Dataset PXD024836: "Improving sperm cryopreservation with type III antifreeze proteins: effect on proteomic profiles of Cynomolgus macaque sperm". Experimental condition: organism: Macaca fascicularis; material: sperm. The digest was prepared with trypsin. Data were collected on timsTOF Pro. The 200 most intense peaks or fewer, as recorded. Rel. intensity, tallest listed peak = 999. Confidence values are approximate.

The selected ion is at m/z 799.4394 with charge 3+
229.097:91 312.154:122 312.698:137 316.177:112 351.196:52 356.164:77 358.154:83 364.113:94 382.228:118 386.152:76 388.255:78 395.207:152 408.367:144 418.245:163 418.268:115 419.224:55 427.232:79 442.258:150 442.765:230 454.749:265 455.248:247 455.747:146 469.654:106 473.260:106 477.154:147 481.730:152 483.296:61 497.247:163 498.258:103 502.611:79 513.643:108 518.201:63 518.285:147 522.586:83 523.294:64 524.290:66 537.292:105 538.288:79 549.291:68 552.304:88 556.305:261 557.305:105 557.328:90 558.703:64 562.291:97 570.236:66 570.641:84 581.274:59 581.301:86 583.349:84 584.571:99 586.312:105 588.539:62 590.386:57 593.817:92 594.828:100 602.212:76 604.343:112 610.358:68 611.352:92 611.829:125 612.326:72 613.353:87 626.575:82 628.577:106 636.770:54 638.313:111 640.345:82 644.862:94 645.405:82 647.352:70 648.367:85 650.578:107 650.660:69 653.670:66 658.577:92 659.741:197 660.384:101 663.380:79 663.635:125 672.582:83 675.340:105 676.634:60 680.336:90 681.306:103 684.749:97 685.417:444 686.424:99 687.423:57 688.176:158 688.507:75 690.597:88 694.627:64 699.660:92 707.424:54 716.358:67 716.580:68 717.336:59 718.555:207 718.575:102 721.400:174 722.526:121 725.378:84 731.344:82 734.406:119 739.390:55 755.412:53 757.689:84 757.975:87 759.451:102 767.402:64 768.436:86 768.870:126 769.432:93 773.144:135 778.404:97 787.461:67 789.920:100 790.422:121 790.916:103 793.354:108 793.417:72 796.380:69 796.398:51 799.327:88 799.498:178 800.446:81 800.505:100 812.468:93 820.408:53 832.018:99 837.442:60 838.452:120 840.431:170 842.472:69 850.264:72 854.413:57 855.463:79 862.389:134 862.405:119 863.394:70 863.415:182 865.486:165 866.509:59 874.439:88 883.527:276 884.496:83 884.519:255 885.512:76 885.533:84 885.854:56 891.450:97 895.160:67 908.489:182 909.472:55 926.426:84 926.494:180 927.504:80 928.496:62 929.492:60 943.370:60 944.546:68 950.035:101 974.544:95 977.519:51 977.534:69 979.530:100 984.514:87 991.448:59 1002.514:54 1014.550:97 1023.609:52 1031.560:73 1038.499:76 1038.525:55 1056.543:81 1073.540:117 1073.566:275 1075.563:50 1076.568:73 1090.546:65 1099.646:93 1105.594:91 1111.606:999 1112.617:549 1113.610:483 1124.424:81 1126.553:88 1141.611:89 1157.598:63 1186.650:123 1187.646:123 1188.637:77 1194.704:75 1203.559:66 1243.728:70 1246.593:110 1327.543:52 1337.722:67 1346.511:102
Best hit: ALQNK(carb)GISAFLVPMPTPGLTLGK
Posterior probability: 0.30
Competing matches: (carb)-ALQNKGISAFLVPMPTPGLTLGK 0.10; other 0.60
Fragment assignments, taking the likeliest candidate: 418.268 [y4+]; 685.417 [y7+ +PGL]; 883.527 [y9+ +PT]; 442.258 [y9++]; 1014.550 [y10+ +M]; 1111.606 [y11+ +P]; 556.305 [y11++]; 427.232 [b4+]; 768.436 [b7+ +K(carb)GI]; 855.463 [b8+ +S]; 926.494 [b9+ +A]; 1073.566 [b10+ +F]; 537.292 [b10++]; 1186.650 [b11+ +L]; 593.817 [b11++]; 769.432 [y8-NH3+]; 581.301 [b5-NH3+]; 638.313 [b6-NH3+]; 837.442 [b8-H2O+]; 838.452 [b8-NH3+]; 419.224 [b8-H2O++]; 908.489 [b9-H2O+]; 909.472 [b9-NH3+]; 454.749 [b9-H2O++]; 1056.543 [b10-NH3+]; 1031.560 [b20-H2O++]; 581.274 [int. PMPTPG]; 455.248 [b9-H2O++ isotope]; 455.747 [b9-H2O++ 2nd isotope]; 686.424 [y7+ isotope]; 687.423 [y7+ 2nd isotope]; 927.504 [b9+ isotope]; 1112.617 [y11+ isotope]; 1187.646 [b11+ isotope]